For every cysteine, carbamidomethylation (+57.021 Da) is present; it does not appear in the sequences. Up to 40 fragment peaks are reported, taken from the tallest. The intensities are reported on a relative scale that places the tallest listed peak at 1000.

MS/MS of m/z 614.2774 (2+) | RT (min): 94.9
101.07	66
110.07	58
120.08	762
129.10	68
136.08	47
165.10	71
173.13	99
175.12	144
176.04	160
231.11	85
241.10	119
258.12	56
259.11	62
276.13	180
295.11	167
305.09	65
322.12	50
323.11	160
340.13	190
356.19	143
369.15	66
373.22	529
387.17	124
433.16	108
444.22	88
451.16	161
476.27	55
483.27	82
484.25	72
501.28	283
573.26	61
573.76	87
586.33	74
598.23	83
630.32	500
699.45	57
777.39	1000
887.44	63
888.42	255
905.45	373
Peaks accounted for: y1 +R (175.12), y3 +PT (373.22), y4 +Q (501.28), y5 +E (630.32), y6 +F (777.39), y7 +Q (905.45), b1 +[Formyl]-M[Oxidation] (176.04), b2 +F (323.11), b3 +Q (451.16), b4 +F (598.23), y3-NH3 (356.19), y4-H2O (483.27), y4-NH3 (484.25), y7-H2O (887.44), y7-NH3 (888.42), y7-H2O^2 (444.22), b2-CH4SO (259.11), b2-H2O (305.09), b3-CH4SO (387.17), b3-H2O (433.16), a2 (295.11), internal-FQ (276.13), immonium Q (101.07), immonium F (120.08)
Peptide candidates:
  [Formyl]-M[Oxidation]FQFEQPTR (confidence 0.90)
PTMs: formylation on the N-terminus and oxidation on M1 | Molecular formula: C54H78N14O17S | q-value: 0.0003 | Source protein: Large ribosomal subunit protein mL44 (MRPL3, P36516) | Location: 297-305 | Organism: Saccharomyces cerevisiae | Order not fixed by the main ion series: P7-T8

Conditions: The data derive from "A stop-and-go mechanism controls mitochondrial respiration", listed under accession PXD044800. The sample originates from Saccharomyces cerevisiae. Experimental condition: material: mitochondria. Protease: trypsin. MS/MS acquired on Orbitrap Exploris 480.